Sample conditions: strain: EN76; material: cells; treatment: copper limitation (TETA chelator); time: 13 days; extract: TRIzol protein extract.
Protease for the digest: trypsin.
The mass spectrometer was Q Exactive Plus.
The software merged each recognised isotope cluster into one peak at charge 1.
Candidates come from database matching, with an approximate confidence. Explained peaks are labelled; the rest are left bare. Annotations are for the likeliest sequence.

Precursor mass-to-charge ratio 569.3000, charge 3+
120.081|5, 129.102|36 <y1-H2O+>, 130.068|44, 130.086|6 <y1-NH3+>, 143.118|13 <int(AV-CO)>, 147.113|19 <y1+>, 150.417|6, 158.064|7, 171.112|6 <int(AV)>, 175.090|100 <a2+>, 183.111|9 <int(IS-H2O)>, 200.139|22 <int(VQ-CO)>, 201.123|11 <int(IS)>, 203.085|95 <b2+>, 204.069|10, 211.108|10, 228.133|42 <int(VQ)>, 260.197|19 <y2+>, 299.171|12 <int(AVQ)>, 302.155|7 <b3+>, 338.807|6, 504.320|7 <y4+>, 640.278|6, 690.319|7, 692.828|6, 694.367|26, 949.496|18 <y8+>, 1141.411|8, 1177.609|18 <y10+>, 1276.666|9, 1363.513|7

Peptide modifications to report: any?
No, nothing to report.

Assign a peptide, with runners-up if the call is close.
MAVQVDISDKDMLLK
Certainty: 0.99
Other contenders: none close